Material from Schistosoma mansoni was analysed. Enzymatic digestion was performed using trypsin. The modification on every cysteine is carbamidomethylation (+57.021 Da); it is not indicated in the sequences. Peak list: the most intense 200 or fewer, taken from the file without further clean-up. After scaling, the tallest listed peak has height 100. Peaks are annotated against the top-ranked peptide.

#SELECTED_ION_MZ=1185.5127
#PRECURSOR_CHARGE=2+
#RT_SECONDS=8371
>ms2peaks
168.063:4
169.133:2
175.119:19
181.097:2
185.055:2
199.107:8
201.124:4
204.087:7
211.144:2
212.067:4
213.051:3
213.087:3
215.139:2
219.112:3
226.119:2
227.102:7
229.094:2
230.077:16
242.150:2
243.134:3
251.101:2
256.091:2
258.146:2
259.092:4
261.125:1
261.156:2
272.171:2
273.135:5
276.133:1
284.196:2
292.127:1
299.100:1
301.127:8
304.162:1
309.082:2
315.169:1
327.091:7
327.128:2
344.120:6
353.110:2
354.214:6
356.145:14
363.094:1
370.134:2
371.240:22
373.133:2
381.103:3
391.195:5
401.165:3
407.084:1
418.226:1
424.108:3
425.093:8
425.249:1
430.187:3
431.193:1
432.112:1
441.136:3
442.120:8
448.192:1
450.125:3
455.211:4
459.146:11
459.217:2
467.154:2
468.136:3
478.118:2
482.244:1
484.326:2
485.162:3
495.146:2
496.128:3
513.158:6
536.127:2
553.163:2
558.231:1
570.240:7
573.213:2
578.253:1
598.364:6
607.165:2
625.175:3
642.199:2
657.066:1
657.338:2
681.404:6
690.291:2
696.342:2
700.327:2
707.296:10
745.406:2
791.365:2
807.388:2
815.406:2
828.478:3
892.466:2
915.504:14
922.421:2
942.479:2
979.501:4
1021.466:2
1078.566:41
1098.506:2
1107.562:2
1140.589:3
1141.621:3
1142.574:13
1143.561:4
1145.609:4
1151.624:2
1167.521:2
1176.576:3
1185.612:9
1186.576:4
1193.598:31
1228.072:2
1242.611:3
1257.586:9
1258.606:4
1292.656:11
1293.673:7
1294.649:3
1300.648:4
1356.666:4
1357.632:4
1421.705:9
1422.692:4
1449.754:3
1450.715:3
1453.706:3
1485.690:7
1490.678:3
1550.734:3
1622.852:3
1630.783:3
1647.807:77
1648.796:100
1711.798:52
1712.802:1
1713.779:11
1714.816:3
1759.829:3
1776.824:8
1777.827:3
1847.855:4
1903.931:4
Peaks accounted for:
y1	175.119
y3	371.240
y4	484.326
y5	598.364
y6	745.406
y7	892.466
y8	979.501
y9	1142.574
y10	1257.586
y11	1356.666
y12	1485.690
y14	1711.798
b2	230.077
b3	344.120
b4	459.146
y3-NH3	354.214
y6-CH4SO	681.404
y8-CH4SO	915.504
y9-CH4SO	1078.566
y10-CH4SO	1193.598
y11-CH4SO	1292.656
y12-CH4SO	1421.705
y14-CH4SO	1647.807
b2-H2O	212.067
b2-NH3	213.051
b3-NH3	327.091
b4-H2O	441.136
b4-NH3	442.120
b5-NH3	513.158
b6-NH3	642.199
int(EPE)	356.145
int(PEEV)	455.211
int(PEEVD)	570.240
y14 iso1	1712.802
Interpretation: DNNDAEPEEVDYSFM[+15.9949]NLPVR
Match probability: 0.99
Could also be: n/a
Chemical formula: C100H148N26O39S; Backbone bonds with an ion: 15 of 19; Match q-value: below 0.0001; Residues the ladder does not order: D1-N2, A5-E6, P7-E8, P18-V19